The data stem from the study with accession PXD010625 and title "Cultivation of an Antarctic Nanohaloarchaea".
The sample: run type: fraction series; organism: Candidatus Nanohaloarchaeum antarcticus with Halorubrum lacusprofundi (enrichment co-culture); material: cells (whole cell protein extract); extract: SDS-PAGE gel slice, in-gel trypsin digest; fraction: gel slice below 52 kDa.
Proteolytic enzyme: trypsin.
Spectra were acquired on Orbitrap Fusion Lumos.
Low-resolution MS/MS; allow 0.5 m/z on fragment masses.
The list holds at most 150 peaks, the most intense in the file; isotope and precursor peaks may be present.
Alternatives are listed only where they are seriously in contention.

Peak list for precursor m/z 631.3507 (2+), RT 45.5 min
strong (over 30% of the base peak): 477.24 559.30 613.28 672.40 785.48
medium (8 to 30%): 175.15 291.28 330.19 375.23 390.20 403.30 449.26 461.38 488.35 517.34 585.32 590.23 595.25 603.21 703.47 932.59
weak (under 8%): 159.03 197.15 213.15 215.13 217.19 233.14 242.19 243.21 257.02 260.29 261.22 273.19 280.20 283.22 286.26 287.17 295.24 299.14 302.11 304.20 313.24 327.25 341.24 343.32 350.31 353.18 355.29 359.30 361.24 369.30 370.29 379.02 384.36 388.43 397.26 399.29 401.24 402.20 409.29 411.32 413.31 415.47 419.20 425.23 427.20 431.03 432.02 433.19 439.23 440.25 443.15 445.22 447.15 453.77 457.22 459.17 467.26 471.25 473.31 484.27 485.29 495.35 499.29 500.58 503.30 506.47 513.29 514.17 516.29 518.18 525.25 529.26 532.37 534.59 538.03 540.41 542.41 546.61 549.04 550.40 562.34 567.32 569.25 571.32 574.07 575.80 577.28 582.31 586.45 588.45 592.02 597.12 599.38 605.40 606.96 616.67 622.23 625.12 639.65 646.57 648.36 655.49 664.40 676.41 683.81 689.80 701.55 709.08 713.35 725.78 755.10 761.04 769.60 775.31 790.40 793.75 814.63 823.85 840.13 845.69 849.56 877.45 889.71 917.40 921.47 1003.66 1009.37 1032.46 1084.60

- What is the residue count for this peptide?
  Residue count: 11.

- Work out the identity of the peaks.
  y1 +R	175.15
y2 +E	304.20
y3 +A	375.23
y4 +L	488.35
y5 +A	559.30
y6 +L	672.40
y7 +L	785.48
y8 +F	932.59
y9 +A	1003.66
b3 +(pyro)-QFA	330.19
b4 +F	477.24
b5 +L	590.23
b6 +L	703.47
b2-NH3	242.19
b3-NH3	313.24
a4	449.26

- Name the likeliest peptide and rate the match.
  (pyro)-QFAFLLALAER (confidence 0.99)

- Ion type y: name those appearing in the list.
  y1, y2, y3, y4, y5, y6, y7, y8 and y9.

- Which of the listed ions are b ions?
  b3, b4, b5 and b6.

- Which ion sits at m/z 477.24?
  The peak at m/z 477.24 comes from b4, that is, the first 4 residues (QFAF), charge 1+.

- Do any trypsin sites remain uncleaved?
  None present.